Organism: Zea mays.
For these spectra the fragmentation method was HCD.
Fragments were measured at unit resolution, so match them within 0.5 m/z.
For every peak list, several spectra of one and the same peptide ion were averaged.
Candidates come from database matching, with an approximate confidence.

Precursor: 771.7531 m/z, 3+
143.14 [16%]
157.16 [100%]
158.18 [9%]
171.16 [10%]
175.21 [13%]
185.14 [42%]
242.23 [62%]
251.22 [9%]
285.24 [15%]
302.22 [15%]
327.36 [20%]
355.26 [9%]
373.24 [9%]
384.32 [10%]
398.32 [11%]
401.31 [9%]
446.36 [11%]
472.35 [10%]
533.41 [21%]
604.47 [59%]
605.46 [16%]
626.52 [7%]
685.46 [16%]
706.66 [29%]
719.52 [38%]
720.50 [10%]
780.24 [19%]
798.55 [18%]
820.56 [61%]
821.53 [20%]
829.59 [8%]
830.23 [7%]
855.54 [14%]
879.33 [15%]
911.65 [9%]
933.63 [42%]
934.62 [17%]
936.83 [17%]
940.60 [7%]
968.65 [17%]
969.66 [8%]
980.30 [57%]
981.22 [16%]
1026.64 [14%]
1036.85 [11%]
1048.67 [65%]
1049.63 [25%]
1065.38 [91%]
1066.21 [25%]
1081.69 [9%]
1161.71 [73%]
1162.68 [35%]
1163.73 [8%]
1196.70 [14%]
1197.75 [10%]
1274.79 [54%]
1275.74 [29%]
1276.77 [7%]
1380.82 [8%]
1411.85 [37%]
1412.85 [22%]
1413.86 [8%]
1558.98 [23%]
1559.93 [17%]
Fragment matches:
175.21  y1
446.36  y4
533.41  y5
604.47  y6
719.52  y7
820.56  y8
933.63  y9
1048.67  y10
1161.71  y11
1274.79  y12
1411.85  y13
706.66  y13(2+)
1558.98  y14
780.24  y14(2+)
829.59  y15(2+)
879.33  y16(2+)
936.83  y17(2+)
980.30  y18(2+)
1036.85  y19(2+)
1065.38  y20(2+)
185.14  b2
242.23  b3
355.26  b4
1380.82  b13
855.54  b16(2+)
327.36  a4
157.16  a2 or y1-H2O
605.46  y6 isotope
720.50  y7 isotope
821.53  y8 isotope
1049.63  y10 isotope
1162.68  y11 isotope
1275.74  y12 isotope
1412.85  y13 isotope
1559.93  y14 isotope
Best match: ALGLSDVVFHLLDITDASSIAR
Probability: 0.99
Modifications: none
Formula: C103H169N27O33
Share of listed intensity explained: 77%
Bond coverage: 18 of 21
Order not shown by the fragments: A1-L2, S19-A21